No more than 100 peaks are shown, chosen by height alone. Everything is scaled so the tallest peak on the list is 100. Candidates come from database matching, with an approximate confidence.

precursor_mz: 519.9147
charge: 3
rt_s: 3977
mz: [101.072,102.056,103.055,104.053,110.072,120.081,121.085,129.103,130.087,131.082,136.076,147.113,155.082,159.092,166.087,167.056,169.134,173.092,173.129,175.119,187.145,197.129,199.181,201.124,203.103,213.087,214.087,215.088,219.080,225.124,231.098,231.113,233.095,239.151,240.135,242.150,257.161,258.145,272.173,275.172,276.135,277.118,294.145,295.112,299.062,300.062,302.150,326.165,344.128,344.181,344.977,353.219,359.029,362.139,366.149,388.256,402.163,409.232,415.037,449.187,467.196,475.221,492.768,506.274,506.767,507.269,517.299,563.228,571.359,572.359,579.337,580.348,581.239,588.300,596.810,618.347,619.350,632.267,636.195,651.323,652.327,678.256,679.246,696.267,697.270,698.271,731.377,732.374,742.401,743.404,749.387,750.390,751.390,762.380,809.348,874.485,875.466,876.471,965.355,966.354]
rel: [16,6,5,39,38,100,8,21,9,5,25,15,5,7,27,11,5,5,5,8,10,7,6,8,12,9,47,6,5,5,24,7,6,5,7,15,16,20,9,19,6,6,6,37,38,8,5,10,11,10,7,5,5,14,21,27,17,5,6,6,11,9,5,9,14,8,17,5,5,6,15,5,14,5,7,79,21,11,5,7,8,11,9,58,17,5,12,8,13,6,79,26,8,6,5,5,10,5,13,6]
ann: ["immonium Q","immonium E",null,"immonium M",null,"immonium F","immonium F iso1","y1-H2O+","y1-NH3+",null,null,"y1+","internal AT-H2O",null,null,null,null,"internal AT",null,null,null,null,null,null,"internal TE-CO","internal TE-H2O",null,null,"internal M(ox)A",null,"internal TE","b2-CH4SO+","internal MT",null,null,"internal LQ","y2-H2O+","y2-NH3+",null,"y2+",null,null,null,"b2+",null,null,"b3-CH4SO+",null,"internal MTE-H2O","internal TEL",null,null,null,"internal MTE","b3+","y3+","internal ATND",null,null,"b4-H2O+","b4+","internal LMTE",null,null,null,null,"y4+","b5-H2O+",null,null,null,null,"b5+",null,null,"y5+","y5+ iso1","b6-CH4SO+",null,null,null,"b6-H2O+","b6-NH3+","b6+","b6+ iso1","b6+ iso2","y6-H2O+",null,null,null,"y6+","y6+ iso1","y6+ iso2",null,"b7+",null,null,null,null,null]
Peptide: FM(ox)ATNDLMTELQK, very strong, 99%
Modifications: oxidation on M2
Share of listed intensity explained: 64%
Backbone bonds with an ion: 11 of 12
Neutral mass: 1556.722 Da

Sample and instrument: The sample analysed here came from Homo sapiens. Sample conditions: material: bladder tissue; method: LC-MS/MS, Q Exactive HF. Digestion enzyme: trypsin. Fragmentation was done with HCD.